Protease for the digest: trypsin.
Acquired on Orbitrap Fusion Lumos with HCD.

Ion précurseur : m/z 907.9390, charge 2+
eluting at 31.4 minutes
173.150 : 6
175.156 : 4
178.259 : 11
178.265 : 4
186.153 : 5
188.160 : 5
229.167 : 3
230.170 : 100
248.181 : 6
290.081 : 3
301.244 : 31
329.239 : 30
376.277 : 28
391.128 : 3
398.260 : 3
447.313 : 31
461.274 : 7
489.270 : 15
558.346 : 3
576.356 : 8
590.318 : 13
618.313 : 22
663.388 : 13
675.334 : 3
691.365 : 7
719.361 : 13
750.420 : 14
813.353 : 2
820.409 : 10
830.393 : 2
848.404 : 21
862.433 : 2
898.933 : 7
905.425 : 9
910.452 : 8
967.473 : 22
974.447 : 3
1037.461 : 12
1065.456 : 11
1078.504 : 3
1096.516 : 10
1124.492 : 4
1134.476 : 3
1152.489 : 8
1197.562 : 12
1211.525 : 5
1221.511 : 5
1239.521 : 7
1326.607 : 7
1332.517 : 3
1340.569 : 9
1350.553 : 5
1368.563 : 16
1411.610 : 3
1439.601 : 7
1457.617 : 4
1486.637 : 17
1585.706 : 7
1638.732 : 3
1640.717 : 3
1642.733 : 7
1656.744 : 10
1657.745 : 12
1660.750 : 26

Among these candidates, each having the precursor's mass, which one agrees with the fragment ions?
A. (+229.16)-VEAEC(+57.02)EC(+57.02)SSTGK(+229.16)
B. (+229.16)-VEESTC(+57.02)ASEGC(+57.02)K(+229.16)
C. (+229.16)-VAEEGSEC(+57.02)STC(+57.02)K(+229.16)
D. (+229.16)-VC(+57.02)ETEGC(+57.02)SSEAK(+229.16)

Result: D, (+229.16)-VC(+57.02)ETEGC(+57.02)SSEAK(+229.16). The b and y ions that match come to 4 for A, 4 for B, 4 for C and 22 for D.

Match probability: 0.99
Fragment matches: 230.170 tag ion, 447.313 y2, 301.244 a1, 329.239 b1, 376.277 y1, 967.473 y7, 618.313 b3, 848.404 b5, 1486.637 y11, 1368.563 b10, 489.270 b2, 750.420 y5, 663.388 y4, 719.361 b4, 590.318 a3, 1197.562 y9, 1037.461 a7, 1065.456 b7, 1096.516 y8, 820.409 a5, 905.425 b6, 1340.569 a10, 1152.489 b8, 576.356 y3, 910.452 y6, 1239.521 b9, 1439.601 b11, 691.365 a4, 461.274 a2, 898.933 precursor-H2O 2+, 1326.607 y10, 1221.511 b9-H2O, 1211.525 a9, 1350.553 b10-H2O, 1124.492 a8, 290.081 internal C(+57.02)E, 558.346 y3-H2O, 391.128 internal C(+57.02)ET, 1134.476 b8-H2O, 1078.504 y8-H2O, 1411.610 a11, 830.393 b5-H2O